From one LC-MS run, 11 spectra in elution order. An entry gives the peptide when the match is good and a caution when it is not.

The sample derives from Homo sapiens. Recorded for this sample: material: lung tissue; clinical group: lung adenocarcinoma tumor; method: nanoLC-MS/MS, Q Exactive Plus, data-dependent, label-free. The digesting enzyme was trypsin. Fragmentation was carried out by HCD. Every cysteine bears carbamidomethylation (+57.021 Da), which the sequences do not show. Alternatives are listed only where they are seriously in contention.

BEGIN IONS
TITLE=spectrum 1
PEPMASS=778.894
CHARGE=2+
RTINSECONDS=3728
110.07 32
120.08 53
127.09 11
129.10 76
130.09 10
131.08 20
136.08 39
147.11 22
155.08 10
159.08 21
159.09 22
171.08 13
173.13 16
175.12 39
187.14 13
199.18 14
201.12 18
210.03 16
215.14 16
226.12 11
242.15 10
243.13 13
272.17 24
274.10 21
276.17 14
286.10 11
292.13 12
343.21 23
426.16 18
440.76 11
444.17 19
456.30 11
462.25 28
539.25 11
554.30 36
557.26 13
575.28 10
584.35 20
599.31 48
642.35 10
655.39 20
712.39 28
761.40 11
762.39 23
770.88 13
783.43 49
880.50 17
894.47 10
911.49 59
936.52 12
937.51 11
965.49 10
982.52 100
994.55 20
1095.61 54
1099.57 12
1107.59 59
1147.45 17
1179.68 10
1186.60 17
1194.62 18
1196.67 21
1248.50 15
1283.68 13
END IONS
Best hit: SAN[+0.9840]STLAQALHWTR
Est. probability: 99%
Other possibilities: none found
Modifications: deamidation on N3; Elemental formula: C67H105N21O22; Precursor neutral mass: 1555.773 Da; Residues whose order the peaks leave open: S1-A2
Fragment assignments: 110.07 = imm(H); 131.08 = a2; 159.08 = b2; 159.09 = imm(W); 175.12 = y1; 187.14 = internal TL-CO; 215.14 = internal TL; 276.17 = y2; 444.17 = b5-H2O; 462.25 = y3; 557.26 = b6-H2O; 575.28 = b6; 599.31 = y4; 642.35 = y11++; 712.39 = y5; 783.43 = y6; 894.47 = y7-NH3; 911.49 = y7; 965.49 = y8-NH3; 982.52 = y8; 1095.61 = y9; 1196.67 = y10; 1283.68 = y11

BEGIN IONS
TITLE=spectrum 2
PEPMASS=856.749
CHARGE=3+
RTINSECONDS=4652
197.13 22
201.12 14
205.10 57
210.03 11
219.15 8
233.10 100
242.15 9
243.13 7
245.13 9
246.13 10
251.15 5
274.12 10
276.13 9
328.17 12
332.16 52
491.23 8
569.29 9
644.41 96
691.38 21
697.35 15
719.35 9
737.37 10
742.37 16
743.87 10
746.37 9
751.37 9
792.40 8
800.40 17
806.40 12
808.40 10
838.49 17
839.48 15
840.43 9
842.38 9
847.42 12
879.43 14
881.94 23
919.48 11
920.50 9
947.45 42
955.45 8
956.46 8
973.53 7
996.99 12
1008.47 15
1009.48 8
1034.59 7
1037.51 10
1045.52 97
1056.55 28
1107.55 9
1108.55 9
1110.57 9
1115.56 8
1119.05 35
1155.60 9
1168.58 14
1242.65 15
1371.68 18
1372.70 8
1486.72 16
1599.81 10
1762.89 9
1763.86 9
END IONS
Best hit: TMVFPVMYLN[+0.9840]ESVHIDKETASR
Est. probability: 99%
Other possibilities: none found
Modifications: deamidation on N10; Elemental formula: C113H178N28O36S2; Precursor neutral mass: 2567.225 Da; Residues whose order the peaks leave open: T1-M2, K17-R22
Fragment assignments: 197.13 = internal PV; 205.10 = a2; 233.10 = b2; 245.13 = y2-NH3; 251.15 = internal HI; 328.17 = internal PVM; 332.16 = b3; 491.23 = internal PVMY; 691.38 = y6; 743.87 = y13++; 746.37 = y19+++; 800.40 = y14++; 806.40 = b7; 881.94 = b15++; 919.48 = y8; 947.45 = y16++; 996.99 = y17++; 1045.52 = y18++; 1056.55 = y9; 1119.05 = y19++; 1155.60 = y10; 1168.58 = y20++; 1242.65 = y11; 1371.68 = y12; 1486.72 = y13; 1599.81 = y14; 1762.89 = b15

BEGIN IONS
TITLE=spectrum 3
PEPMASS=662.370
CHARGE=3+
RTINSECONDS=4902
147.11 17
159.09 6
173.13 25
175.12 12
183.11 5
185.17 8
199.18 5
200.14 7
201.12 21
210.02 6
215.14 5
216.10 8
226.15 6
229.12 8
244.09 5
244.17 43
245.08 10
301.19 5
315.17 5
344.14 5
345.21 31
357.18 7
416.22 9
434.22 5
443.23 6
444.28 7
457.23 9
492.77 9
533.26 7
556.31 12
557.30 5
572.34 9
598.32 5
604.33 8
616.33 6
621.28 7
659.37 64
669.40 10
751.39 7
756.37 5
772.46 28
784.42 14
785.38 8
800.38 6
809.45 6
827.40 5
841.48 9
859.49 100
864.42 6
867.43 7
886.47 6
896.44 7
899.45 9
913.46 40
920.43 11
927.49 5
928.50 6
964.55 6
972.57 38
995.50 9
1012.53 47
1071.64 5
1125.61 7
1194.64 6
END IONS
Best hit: AKNEILDEVISLSQVTPK via the M+1 peak
Est. probability: 90%
Other possibilities: none found
Modifications: none; Elemental formula: C87H150N22O30; Precursor neutral mass: 1984.088 Da (M+1 peak); Residues whose order the peaks leave open: A1-K2, N3-E4
Fragment assignments: 147.11 = y1; 173.13 = internal IS-CO; 183.11 = b2-NH3; 200.14 = b2; 201.12 = internal IS; 216.10 = internal SQ; 226.15 = y2-H2O; 229.12 = internal LD; 244.09 = internal NE; 244.17 = y2; 245.08 = internal DE; 315.17 = internal SQV; 344.14 = internal DEV; 345.21 = y3; 357.18 = internal NEI; 416.22 = internal SLSQ; 443.23 = b4; 444.28 = y4; 457.23 = b8++; 556.31 = b5; 572.34 = y5; 598.32 = b11-NH3++; 659.37 = y6; 669.40 = b6; 772.46 = y7; 784.42 = b7; 841.48 = y8-H2O; 859.49 = y8; 896.44 = b8-NH3; 913.46 = b8; 972.57 = y9; 995.50 = b9-NH3; 1012.53 = b9; 1071.64 = y10; 1125.61 = b10; 1194.64 = b11-H2O

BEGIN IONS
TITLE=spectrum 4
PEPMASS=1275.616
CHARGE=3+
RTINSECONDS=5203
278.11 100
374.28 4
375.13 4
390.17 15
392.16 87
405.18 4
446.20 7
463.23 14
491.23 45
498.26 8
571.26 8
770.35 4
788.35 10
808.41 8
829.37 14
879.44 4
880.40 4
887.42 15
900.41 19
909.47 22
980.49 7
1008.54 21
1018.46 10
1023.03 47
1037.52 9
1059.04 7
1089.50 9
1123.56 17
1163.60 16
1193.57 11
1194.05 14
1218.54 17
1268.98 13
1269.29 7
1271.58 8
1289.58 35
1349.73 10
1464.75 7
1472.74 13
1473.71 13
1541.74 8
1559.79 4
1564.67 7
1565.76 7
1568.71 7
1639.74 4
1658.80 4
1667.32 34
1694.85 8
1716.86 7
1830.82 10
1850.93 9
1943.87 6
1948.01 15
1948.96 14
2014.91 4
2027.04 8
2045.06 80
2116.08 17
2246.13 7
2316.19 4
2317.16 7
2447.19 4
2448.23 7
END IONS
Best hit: NYNVPYEPDSVVMAEAPPGVETDLIDVGFTDDVKK via the M+1 peak
Est. probability: 90%
Other possibilities: none found
Modifications: none; Elemental formula: C170H259N39O59S; Precursor neutral mass: 3823.826 Da (M+1 peak); Residues whose order the peaks leave open: N1-Y2, P5-E7, P8-V12, A14-E15, G19-V20, E21-T22, G28-D32, V33-K35
Fragment assignments: 278.11 = b2; 374.28 = y3; 375.13 = b3-NH3; 390.17 = internal PYE; 392.16 = b3; 463.23 = a4; 491.23 = b4; 498.26 = internal PDSVV; 571.26 = b5-NH3; 880.40 = b7; 909.47 = y8; 1008.54 = y9; 1023.03 = y19++; 1123.56 = y10; 1269.29 = p-H2O+++; 1349.73 = y12; 1464.75 = y13; 1472.74 = y28++; 1658.80 = y31-NH3++; 1667.32 = y31++; 1694.85 = y15; 1716.86 = y32++; 1830.82 = b34-NH3++; 1850.93 = y17; 1948.01 = y18; 2027.04 = y19-H2O; 2045.06 = y19; 2116.08 = y20; 2316.19 = y22; 2447.19 = y23

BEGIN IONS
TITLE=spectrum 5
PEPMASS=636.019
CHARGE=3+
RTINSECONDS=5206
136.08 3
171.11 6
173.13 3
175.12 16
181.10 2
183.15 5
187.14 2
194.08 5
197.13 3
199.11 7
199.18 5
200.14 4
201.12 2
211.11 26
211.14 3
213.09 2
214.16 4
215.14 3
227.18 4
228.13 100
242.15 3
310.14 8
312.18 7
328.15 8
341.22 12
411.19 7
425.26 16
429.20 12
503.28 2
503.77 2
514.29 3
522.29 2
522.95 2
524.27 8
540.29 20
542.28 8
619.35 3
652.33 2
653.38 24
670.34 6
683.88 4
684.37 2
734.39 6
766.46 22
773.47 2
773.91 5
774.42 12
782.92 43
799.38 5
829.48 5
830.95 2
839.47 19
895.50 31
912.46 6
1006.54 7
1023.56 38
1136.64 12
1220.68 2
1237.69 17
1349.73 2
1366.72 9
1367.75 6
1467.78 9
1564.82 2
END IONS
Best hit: VQLPTETLQELLDLHR via the M+1 peak
Est. probability: 90%
Other possibilities: none found
Modifications: none; Elemental formula: C84H141N23O27; Precursor neutral mass: 1905.035 Da (M+1 peak); Residues whose order the peaks leave open: V1-Q2
Fragment assignments: 171.11 = internal PT-CO; 175.12 = y1; 181.10 = internal PT-H2O; 183.15 = internal LP-CO; 187.14 = internal TL-CO; 197.13 = internal TL-H2O; 199.11 = internal PT; 199.18 = internal LL-CO; 200.14 = a2; 211.11 = b2-NH3; 211.14 = internal LP; 214.16 = internal QL-CO; 215.14 = internal TL; 227.18 = internal LL; 228.13 = b2; 242.15 = internal QL; 310.14 = internal PTE-H2O; 312.18 = y2; 328.15 = internal PTE; 341.22 = b3; 425.26 = y3; 429.20 = internal PTET; 503.28 = y8-H2O++; 503.77 = y8-NH3++; 522.29 = b5-NH3; 540.29 = y4; 542.28 = internal PTETL; 619.35 = y10++; 653.38 = y5; 670.34 = internal PTETLQ; 683.88 = y11++; 734.39 = y12++; 766.46 = y6; 773.91 = y13-H2O++; 774.42 = y13-NH3++; 782.92 = y13++; 830.95 = y14-NH3++; 839.47 = y14++; 895.50 = y7; 1006.54 = y8-NH3; 1023.56 = y8; 1136.64 = y9; 1220.68 = y10-NH3; 1237.69 = y10; 1366.72 = y11; 1467.78 = y12; 1564.82 = y13

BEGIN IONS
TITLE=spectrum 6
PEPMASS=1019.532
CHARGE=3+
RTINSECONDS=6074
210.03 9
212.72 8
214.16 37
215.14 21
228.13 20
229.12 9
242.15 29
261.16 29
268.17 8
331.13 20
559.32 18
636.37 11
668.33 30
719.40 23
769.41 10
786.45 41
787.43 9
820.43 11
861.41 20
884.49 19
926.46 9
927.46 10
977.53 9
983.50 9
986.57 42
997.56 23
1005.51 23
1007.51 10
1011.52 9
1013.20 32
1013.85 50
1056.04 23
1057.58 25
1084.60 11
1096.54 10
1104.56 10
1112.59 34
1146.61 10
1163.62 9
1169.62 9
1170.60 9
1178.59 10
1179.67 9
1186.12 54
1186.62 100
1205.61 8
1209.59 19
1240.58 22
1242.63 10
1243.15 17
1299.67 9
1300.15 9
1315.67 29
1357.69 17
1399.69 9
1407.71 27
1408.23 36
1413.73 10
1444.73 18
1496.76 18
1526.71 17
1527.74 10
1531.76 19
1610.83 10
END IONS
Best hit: QITDNIFLTTAEVIAQQVSDKHLEEGR via the M+1 peak
Est. probability: 85%
Other possibilities: none found
Modifications: none; Elemental formula: C132H215N37O46; Precursor neutral mass: 3055.574 Da (M+1 peak); Residues whose order the peaks leave open: Q1-I2, T3-D4, N5-I6, T10-I14, A15-S19, D20-R27
Fragment assignments: 214.16 = a2; 242.15 = b2; 331.13 = internal TDN; 668.33 = b6-NH3; 983.50 = y8; 1005.51 = y18++; 1013.20 = p-H2O+++; 1056.04 = y19++; 1112.59 = y20++; 1186.12 = y21++; 1186.62 = y21++ isotope; 1299.67 = y23++; 1407.71 = y25++; 1496.76 = y13

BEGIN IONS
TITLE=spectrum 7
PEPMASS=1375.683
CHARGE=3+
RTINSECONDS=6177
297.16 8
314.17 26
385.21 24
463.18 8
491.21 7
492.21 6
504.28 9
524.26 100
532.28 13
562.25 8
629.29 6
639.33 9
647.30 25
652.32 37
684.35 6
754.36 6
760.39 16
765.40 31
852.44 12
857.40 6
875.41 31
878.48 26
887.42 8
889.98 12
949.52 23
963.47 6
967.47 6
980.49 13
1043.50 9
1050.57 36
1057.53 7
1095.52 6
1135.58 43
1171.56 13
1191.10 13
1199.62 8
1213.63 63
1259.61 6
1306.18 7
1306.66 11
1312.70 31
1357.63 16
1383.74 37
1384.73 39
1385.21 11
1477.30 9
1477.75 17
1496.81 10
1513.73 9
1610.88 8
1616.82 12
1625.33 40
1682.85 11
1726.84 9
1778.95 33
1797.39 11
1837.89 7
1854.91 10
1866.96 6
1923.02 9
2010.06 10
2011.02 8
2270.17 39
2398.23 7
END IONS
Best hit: ALEAFDLDPAQWGVN[+0.9840]VQPYSGSPANLAVYTALLQPHDR
Est. probability: 50%
Other possibilities: ALEAFDLDPAQWGVNVQ[+0.9840]PYSGSPANLAVYTALLQPHDR [30%]; ALEAFDLDPAQWGVNVQPYSGSPANLAVYTALLQPHDR via the M+1 peak [20%]
Precursor neutral mass: 4124.027 Da
Fragment assignments for the leading candidate: 297.16 = internal PAQ; 314.17 = b3; 385.21 = b4; 463.18 = internal EAFD; 491.21 = internal FDLD; 492.21 = internal PYSGS; 504.28 = a5; 524.26 = y4; 532.28 = b5; 629.29 = b6-H2O; 639.33 = internal PAQWGV; 647.30 = b6; 652.32 = y5; 760.39 = b7; 765.40 = y6; 857.40 = b8-H2O; 875.41 = b8; 878.48 = y7; 889.98 = y16++; 949.52 = y8; 1043.50 = b10; 1050.57 = y9; 1135.58 = y21++; 1171.56 = b11; 1191.10 = y22-NH3++; 1199.62 = y22++; 1213.63 = y10; 1306.66 = y24++; 1312.70 = y11; 1357.63 = b12; 1383.74 = y12; 1477.75 = y27++; 1496.81 = y13; 1513.73 = b14; 1610.88 = y14; 1616.82 = y30-H2O++; 1778.95 = y16; 1797.39 = y33++; 1837.89 = b17-H2O; 1923.02 = y18; 2270.17 = y21; 2398.23 = y22

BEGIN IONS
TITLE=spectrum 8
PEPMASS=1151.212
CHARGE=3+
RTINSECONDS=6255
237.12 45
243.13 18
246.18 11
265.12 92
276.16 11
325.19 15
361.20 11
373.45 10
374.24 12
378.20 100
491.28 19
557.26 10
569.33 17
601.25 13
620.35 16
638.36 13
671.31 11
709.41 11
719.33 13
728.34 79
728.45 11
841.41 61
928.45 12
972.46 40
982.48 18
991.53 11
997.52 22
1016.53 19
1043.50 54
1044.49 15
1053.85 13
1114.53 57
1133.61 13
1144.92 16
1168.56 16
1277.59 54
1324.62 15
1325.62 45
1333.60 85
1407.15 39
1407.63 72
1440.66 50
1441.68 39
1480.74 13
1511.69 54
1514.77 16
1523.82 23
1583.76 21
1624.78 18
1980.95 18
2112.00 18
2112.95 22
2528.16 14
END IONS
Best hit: TYLLFFPNDEVMNQNLAYYAAMLGEEHTR via the M+1 peak
Est. probability: 90%
Other possibilities: none found
Modifications: none; Elemental formula: C156H228N38O47S2; Precursor neutral mass: 3450.614 Da (M+1 peak); Residues whose order the peaks leave open: T1-Y2, P7-V11, N13-N15, E25-H27, T28-R29
Fragment assignments: 237.12 = a2; 265.12 = b2; 276.16 = y2; 374.24 = internal LLF; 378.20 = b3; 491.28 = b4; 620.35 = b5-H2O; 638.36 = b5; 671.31 = y5; 728.34 = y6; 841.41 = y7; 972.46 = y8; 1043.50 = y9; 1114.53 = y10; 1277.59 = y11; 1324.62 = y23-H2O++; 1333.60 = y23++; 1407.15 = y24++; 1440.66 = y12; 1511.69 = y13; 1624.78 = y14; 1980.95 = y17; 2112.00 = y18

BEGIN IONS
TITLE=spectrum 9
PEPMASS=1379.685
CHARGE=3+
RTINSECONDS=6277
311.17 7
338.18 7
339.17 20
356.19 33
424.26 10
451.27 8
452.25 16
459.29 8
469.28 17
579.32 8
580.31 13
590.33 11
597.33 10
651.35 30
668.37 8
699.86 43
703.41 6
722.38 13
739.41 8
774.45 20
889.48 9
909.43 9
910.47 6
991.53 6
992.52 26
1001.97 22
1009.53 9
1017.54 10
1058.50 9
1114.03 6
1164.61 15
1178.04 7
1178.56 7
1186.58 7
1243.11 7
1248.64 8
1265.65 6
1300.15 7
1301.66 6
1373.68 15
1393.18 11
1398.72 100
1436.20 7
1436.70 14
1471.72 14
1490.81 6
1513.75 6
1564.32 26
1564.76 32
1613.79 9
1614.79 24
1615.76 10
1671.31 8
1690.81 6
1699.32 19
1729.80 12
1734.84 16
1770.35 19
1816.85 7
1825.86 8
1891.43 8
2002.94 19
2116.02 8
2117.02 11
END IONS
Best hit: QNLLQAAGNVGQASGELLQQIGESDTDPHFQDALMQLAK via the M+1 peak
Est. probability: 90%
Other possibilities: none found
Modifications: none; Elemental formula: C176H283N51O62S; Precursor neutral mass: 4136.033 Da (M+1 peak); Residues whose order the peaks leave open: Q1-L3, G8-N9, G11-Q12, S14-L17, G22-E23, Q36-K39
Fragment assignments: 338.18 = b3-H2O; 339.17 = b3-NH3; 356.19 = b3; 451.27 = b4-H2O; 452.25 = b4-NH3; 459.29 = y4; 469.28 = b4; 579.32 = b5-H2O; 580.31 = b5-NH3; 590.33 = y5; 597.33 = b5; 651.35 = y11++; 668.37 = b6; 699.86 = y12++; 703.41 = y6; 722.38 = b7-NH3; 739.41 = b7; 774.45 = y7; 889.48 = y8; 910.47 = b9; 991.53 = b10-H2O; 992.52 = b10-NH3; 1001.97 = y18++; 1009.53 = b10; 1017.54 = y9; 1058.50 = y19++; 1114.03 = y20-NH3++; 1164.61 = y10; 1178.04 = y21-NH3++; 1186.58 = y21++; 1243.11 = y22++; 1248.64 = b13-NH3; 1265.65 = b13; 1301.66 = y11; 1373.68 = p-NH3+++; 1398.72 = y12; 1436.20 = y26++; 1436.70 = y26++ isotope; 1471.72 = y27++; 1513.75 = y13; 1613.79 = y30++; 1614.79 = y14; 1615.76 = b31-NH3++; 1690.81 = y32-NH3++; 1699.32 = y32++; 1729.80 = y15; 1734.84 = y33++; 1770.35 = y34++; 1816.85 = y16; 1825.86 = y35-NH3++; 2116.02 = y19; 2117.02 = y19 isotope

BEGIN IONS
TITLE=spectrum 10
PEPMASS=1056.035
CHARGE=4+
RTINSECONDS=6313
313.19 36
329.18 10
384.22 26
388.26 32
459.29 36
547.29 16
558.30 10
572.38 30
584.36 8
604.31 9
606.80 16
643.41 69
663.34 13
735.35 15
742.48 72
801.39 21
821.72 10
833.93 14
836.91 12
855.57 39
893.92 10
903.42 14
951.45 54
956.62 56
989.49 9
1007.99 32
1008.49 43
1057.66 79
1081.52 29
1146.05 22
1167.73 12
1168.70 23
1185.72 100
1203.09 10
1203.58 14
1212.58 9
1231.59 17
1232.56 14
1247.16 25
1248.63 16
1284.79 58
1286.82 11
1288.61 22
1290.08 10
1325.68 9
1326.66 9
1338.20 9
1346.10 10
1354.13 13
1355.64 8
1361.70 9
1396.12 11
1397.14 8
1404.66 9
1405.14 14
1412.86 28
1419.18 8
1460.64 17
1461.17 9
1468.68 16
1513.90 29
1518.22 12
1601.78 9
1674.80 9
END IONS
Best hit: AIQAYGMKPHDIFEANDLFENGNMTQVQTTLVALAGLAK via the M+1 peak
Est. probability: 90%
Other possibilities: none found
Modifications: none; Elemental formula: C187H295N49O58S2; Precursor neutral mass: 4220.111 Da (M+1 peak); Residues whose order the peaks leave open: A1-Q3, K8-D11, F13-E14, N21-G22, G36-K39
Fragment assignments: 313.19 = b3; 329.18 = internal TQV; 384.22 = b4; 388.26 = y4; 459.29 = y5; 547.29 = b5; 572.38 = y6; 584.36 = y12-H2O++; 604.31 = b6; 606.80 = b11++; 643.41 = y7; 663.34 = b12++; 735.35 = b7; 742.48 = y8; 801.39 = b14++; 836.91 = b15++; 855.57 = y9; 893.92 = b16++; 951.45 = b17++; 956.62 = y10; 1007.99 = b18++; 1008.49 = b18++ isotope; 1057.66 = y11; 1081.52 = b19++; 1146.05 = b20++; 1168.70 = y12-NH3; 1185.72 = y12; 1212.58 = b11; 1231.59 = b22++; 1284.79 = y13; 1288.61 = b23++; 1325.68 = b12; 1354.13 = b24++; 1396.12 = b25-NH3++; 1404.66 = b25++; 1412.86 = y14; 1468.68 = b26++; 1513.90 = y15; 1518.22 = b27++; 1601.78 = b14

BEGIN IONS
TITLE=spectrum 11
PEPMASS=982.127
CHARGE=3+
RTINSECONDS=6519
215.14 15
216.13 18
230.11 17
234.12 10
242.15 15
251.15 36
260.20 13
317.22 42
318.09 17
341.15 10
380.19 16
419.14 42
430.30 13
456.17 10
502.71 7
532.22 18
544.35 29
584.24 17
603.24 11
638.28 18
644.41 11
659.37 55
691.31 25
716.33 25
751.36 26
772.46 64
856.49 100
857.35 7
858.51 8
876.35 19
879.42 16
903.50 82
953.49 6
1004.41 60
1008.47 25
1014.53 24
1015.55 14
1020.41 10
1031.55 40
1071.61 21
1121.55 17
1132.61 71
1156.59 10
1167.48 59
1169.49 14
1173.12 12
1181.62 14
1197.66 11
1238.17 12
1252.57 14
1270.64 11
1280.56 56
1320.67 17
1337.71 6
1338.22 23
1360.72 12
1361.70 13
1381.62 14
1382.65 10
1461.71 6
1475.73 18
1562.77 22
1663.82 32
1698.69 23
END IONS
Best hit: FPQDDLCQYITSDDLTQMLDNLGLK via the M+1 peak
Est. probability: 90%
Other possibilities: none found
Modifications: only the fixed ones; Elemental formula: C127H199N31O45S2; Precursor neutral mass: 2943.359 Da (M+1 peak); Residues whose order the peaks leave open: F1-D5, L24-K25
Fragment assignments: 215.14 = internal IT; 230.11 = internal TQ; 260.20 = y2; 317.22 = y3; 318.09 = internal SDD; 341.15 = internal PQD; 419.14 = internal TSDD; 430.30 = y4; 456.17 = internal PQDD; 544.35 = y5; 603.24 = b5; 659.37 = y6; 716.33 = b6; 772.46 = y7; 876.35 = b7; 903.50 = y8; 1004.41 = b8; 1014.53 = y9-NH3; 1031.55 = y9; 1132.61 = y10; 1167.48 = b9; 1252.57 = a10; 1280.56 = b10; 1360.72 = y12; 1381.62 = b11; 1475.73 = y13; 1562.77 = y14; 1663.82 = y15; 1698.69 = b14